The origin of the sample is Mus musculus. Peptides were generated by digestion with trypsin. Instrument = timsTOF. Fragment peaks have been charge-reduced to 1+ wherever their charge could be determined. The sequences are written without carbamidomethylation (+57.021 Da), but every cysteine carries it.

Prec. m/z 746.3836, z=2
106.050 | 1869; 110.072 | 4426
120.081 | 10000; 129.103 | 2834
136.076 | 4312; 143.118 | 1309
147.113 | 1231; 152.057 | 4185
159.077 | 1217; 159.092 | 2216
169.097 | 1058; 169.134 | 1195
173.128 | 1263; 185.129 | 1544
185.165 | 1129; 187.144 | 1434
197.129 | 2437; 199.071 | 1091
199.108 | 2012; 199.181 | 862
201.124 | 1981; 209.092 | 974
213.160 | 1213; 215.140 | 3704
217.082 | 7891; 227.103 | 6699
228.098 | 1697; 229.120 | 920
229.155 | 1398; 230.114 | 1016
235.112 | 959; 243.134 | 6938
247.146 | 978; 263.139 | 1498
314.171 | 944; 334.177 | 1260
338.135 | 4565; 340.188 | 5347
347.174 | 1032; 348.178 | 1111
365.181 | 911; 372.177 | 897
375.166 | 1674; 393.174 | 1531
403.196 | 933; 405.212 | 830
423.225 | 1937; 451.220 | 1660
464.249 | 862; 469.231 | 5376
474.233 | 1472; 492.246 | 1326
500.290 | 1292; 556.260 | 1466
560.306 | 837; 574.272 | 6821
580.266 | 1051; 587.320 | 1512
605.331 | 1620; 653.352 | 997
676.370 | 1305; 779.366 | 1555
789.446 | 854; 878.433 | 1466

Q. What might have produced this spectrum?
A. ASSFVLALEPELES (99%)

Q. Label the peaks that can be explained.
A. y1 at 106.050, imm F at 120.081, b2 at 159.077, y2-H2O at 217.082, b3-H2O at 228.098, int ALE at 314.171, int SFV at 334.177, int LEP at 340.188, y3 at 348.178, a4 at 365.181, int ELE at 372.177, b4-H2O at 375.166, b4 at 393.174, a5 at 464.249, int LEPE at 469.231, b5-H2O at 474.233, b5 at 492.246, y5-H2O at 556.260, y5 at 574.272, b6-H2O at 587.320, b6 at 605.331, b7 at 676.370, b8 at 789.446

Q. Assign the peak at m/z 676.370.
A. You are looking at b7 at m/z 676.370, which corresponds to the first 7 residues (ASSFVLA), charge 1+.

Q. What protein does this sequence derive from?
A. Dolichyl-diphosphooligosaccharide--protein glycosyltransferase subunit 1 (Rpn1, Q91YQ5), residues 67 to 80.

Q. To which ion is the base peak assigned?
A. m/z 120.081, ion imm F, the immonium ion of phenylalanine.

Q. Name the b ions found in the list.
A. b2, b4, b5, b6, b7 and b8.